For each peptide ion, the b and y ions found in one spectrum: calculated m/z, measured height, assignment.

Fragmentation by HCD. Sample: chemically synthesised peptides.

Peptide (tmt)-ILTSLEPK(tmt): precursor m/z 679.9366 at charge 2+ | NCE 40
343.254;0.52 [b1] | 376.276;0.10 [y1] | 456.338;0.24 [b2] | 473.328;1.00 [y2] | 557.386;0.22 [b3] | 602.371;0.11 [y3] | 644.418;0.22 [b4] | 715.455;0.04 [y4] | 757.502;0.15 [b5] | 802.487;0.11 [y5]
886.545;0.35 [b6] | 903.535;0.12 [y6] | 983.597;0.03 [b7] | 1016.619;0.15 [y7]

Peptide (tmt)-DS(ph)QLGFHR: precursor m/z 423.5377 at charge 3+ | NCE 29
156.593;0.04 [y2^2] | 175.119;0.19 [y1] | 230.127;0.07 [y3^2] | 258.638;0.20 [y4^2] | 312.178;0.20 [y2] | 315.180;0.08 [y5^2] | 345.197;0.05 [b1] | 379.209;0.02 [y6^2] | 459.246;0.21 [y3] | 512.195;0.02 [b2]
516.268;1.00 [y4] | 629.352;0.09 [y5] | 640.254;0.07 [b3] | 753.338;0.01 [b4] | 810.360;0.02 [b5]

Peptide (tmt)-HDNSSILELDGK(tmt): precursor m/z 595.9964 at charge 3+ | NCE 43
241.632;0.05 [b2^2] | 298.653;0.43 [b3^2] | 342.169;0.20 [b4^2] | 367.229;0.11 [b1] | 376.276;0.26 [y1] | 385.685;0.18 [b5^2] | 433.297;1.00 [y2] | 482.256;0.24 [b2] | 548.324;0.65 [y3] | 661.408;0.31 [y4]
683.331;0.17 [b4] | 770.363;0.59 [b5] | 790.451;0.16 [y5] | 883.447;0.23 [b6] | 903.535;0.11 [y6] | 996.531;0.07 [b7]

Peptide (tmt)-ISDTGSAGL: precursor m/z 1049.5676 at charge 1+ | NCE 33
189.123;0.01 [y2] | 260.160;0.01 [y3] | 343.254;0.53 [b1] | 430.286;0.21 [b2] | 505.262;0.02 [y6] | 545.313;1.00 [b3] | 646.361;0.24 [b4] | 703.382;0.21 [b5] | 707.321;0.02 [y8] | 790.414;0.37 [b6]
861.452;0.26 [b7] | 918.473;0.18 [b8]

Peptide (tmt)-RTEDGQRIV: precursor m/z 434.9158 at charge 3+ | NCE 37
118.086;0.22 [y1] | 193.639;0.06 [b1^2] | 231.170;0.07 [y2] | 286.679;0.05 [y5^2] | 308.684;0.20 [b3^2] | 344.193;0.10 [y6^2] | 366.198;1.00 [b4^2] | 387.271;0.12 [y3] | 394.709;0.21 [b5^2] | 458.738;0.46 [b6^2]
459.238;0.41 [y8^2] | 487.319;0.07 [b2] | 572.352;0.77 [y5] | 687.378;0.23 [y6] | 916.469;0.06 [b6]

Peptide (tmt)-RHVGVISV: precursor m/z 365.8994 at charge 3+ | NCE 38
118.086;0.29 [y1] | 205.118;0.20 [y2] | 262.169;0.11 [b2^2] | 311.703;0.10 [b3^2] | 340.214;1.00 [b4^2] | 386.271;0.09 [b1] | 389.748;0.51 [b5^2] | 446.290;0.08 [b6^2] | 489.806;0.02 [b7^2] | 523.330;0.03 [b2]
622.399;0.02 [b3] | 679.420;0.18 [b4] | 778.489;0.16 [b5]

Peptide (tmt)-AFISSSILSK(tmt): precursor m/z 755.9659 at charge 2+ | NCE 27
301.207;0.79 [b1] | 376.276;0.63 [y1] | 448.276;0.65 [b2] | 463.308;0.78 [y2] | 561.360;1.00 [b3] | 576.392;0.65 [y3] | 648.392;0.46 [b4] | 689.476;0.31 [y4] | 735.424;0.25 [b5] | 776.508;0.33 [y5]
822.456;0.32 [b6] | 863.540;0.34 [y6] | 935.540;0.37 [b7] | 950.572;0.95 [y7] | 1048.624;0.35 [b8] | 1063.656;0.34 [y8] | 1210.724;0.33 [y9]

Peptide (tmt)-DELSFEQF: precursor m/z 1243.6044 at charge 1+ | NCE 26
294.145;0.01 [y2] | 345.197;0.13 [b1] | 474.240;0.25 [b2] | 587.324;0.44 [b3] | 674.356;0.43 [b4] | 821.424;0.41 [b5] | 899.415;0.02 [y7] | 950.467;1.00 [b6] | 1078.525;0.84 [b7]

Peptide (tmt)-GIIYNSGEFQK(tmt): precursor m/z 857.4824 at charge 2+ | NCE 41
287.192;0.86 [b1] | 376.276;0.33 [y1] | 400.276;1.00 [b2] | 504.334;0.17 [y2] | 513.360;0.54 [b3] | 651.403;0.17 [y3] | 676.423;0.18 [b4] | 780.445;0.04 [y4] | 790.466;0.15 [b5] | 837.467;0.07 [y5]
877.498;0.05 [b6] | 924.499;0.08 [y6] | 934.520;0.07 [b7] | 1038.542;0.05 [y7] | 1063.562;0.09 [b8] | 1201.605;0.05 [y8] | 1210.631;0.02 [b9] | 1314.689;0.01 [y9]

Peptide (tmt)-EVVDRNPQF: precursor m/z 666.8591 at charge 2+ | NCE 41
166.086;0.03 [y1] | 294.145;0.08 [y2] | 359.213;0.75 [b1] | 391.198;0.35 [y3] | 414.742;0.61 [b5^2] | 458.281;0.73 [b2] | 471.764;0.27 [b6^2] | 505.241;0.06 [y4] | 520.290;0.06 [b7^2] | 557.350;0.54 [b3]
584.320;0.17 [b8^2] | 661.342;0.70 [y5] | 672.377;1.00 [b4] | 776.369;0.12 [y6] | 828.478;0.14 [b5] | 875.437;0.18 [y7] | 942.521;0.04 [b6] | 974.505;0.38 [y8]

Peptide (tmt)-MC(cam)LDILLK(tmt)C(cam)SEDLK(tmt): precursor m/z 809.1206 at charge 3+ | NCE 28
361.211;0.23 [b1] | 376.276;0.24 [y1] | 489.360;1.00 [y2] | 521.241;0.08 [b2] | 604.387;0.12 [y3] | 634.325;0.04 [b3] | 669.379;0.15 [y7^2] | 723.435;0.26 [b8^2] | 725.921;0.14 [y8^2] | 733.429;0.05 [y4]
749.352;0.36 [b4] | 782.463;0.11 [y9^2] | 820.461;0.09 [y5] | 839.005;0.48 [y10^2] | 846.966;0.05 [b10^2] | 862.436;0.08 [b5] | 896.518;0.07 [y11^2] | 911.487;0.10 [b11^2] | 953.060;0.04 [y12^2] | 969.001;0.39 [b12^2]
975.520;0.05 [b6] | 980.492;0.10 [y6] | 1033.076;0.08 [y13^2] | 1088.604;0.05 [b7]

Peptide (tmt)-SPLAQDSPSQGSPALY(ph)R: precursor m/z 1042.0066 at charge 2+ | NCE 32
175.119;0.21 [y1] | 317.202;0.82 [b1] | 418.149;0.14 [y2] | 527.339;0.25 [b3] | 531.233;0.09 [y3] | 598.376;0.30 [b4] | 602.270;0.04 [y4] | 699.323;0.42 [y5] | 726.435;0.21 [b5] | 786.355;0.09 [y6]
841.462;1.00 [b6] | 843.376;0.20 [y7] | 883.909;0.24 [y16^2] | 928.494;0.31 [b7] | 1058.467;0.14 [y9] | 1112.578;0.06 [b9] | 1155.519;0.33 [y10] | 1240.637;0.09 [b10] | 1242.551;0.59 [y11] | 1297.659;0.06 [b11]
1357.578;0.13 [y12] | 1384.691;0.18 [b12] | 1485.637;0.03 [y13] | 1552.781;0.04 [b14] | 1556.674;0.09 [y14] | 1766.811;0.20 [y16]

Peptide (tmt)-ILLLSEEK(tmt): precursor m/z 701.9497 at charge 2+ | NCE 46
343.254;1.00 [b1] | 376.276;0.30 [y1] | 456.338;0.91 [b2] | 505.318;0.20 [y2] | 569.422;0.49 [b3] | 634.361;0.10 [y3] | 682.506;0.13 [b4] | 721.393;0.24 [y4] | 769.539;0.06 [b5] | 834.477;0.14 [y5]
898.581;0.03 [b6] | 947.561;0.07 [y6] | 1027.624;0.01 [b7] | 1060.645;0.05 [y7]

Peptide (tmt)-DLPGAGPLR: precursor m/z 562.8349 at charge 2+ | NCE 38
175.119;0.59 [y1] | 288.203;0.01 [y2] | 334.198;0.03 [y7^2] | 345.197;1.00 [b1] | 385.256;0.04 [y3] | 442.277;0.05 [y4] | 458.281;0.43 [b2] | 513.314;0.03 [y5] | 555.334;0.04 [b3] | 570.336;0.07 [y6]
612.355;0.16 [b4] | 667.389;0.43 [y7] | 683.393;0.15 [b5] | 740.414;0.43 [b6] | 780.473;0.48 [y8] | 837.467;0.02 [b7] | 950.551;0.06 [b8]